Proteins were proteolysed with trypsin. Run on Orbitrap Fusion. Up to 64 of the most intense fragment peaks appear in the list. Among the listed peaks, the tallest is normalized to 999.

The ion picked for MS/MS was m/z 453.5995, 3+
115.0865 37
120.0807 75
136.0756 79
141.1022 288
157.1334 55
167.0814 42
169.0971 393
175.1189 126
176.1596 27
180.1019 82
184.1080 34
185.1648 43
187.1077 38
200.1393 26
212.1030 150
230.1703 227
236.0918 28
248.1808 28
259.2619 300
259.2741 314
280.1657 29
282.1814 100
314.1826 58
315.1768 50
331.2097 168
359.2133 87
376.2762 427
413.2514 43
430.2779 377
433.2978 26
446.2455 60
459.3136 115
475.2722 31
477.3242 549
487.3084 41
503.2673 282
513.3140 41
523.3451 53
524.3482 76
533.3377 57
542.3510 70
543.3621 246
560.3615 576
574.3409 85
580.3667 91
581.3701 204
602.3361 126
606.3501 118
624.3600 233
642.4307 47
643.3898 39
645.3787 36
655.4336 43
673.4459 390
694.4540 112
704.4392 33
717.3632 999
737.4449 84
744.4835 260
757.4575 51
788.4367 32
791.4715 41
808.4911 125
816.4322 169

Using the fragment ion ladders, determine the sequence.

A neutral mass of 1357.777 Da follows from the precursor at m/z 453.5995 with charge 3+.

From a start of water plus a proton (19.018), the y ions read from the C-terminal end:
y1 175.1189: +156.1011 = R
y? 331.2097: +156.0908 = a gap that may be R, or G + V (this step gives no order)
y? 430.2779: +99.0682 = V
y? 543.3621: +113.0842 = L/I
y? 642.4307: +99.0686 = V
y? 757.4575: +115.0268 = D
Whole peptide (MH+) minus the last y ion: 601.33 = a gap consistent with W + W, after taking off the terminal +229.16

Series: b; read from: N-terminus; start: a proton (1.007):
b1 359.2133: +358.2060 = E with the terminal +229.16
b2 446.2455: +87.0322 = S
b3 503.2673: +57.0218 = G
b4 602.3361: +99.0688 = V
b5 717.3632: +115.0271 = D
b6 816.4322: +99.0690 = V

Combined: [TMT6plex]-ESGVDVLV{156.0908}R. These steps give only the mass of each gap. I and L are not distinguished.

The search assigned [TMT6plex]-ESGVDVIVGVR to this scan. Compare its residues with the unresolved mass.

156.0908 Da is GV, whose residues add up to 156.090.
Calculated mass 1357.777 Da; observed 1357.777 Da.

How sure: 0.99
Fragment matches: y1 (175.1189) | cleaved tag (230.1703) | y3-17 (314.1826) | y3 (331.2097) | b1 (359.2133) | y4-17 (413.2514) | y4 (430.2779) | b2 (446.2455) | a3 (475.2722) | b3 (503.2673) | y5 (543.3621) | a4 (574.3409) | b4 (602.3361) | y6 (642.4307) | b5 (717.3632) | y7 (757.4575) | a6 (788.4367) | b6 (816.4322)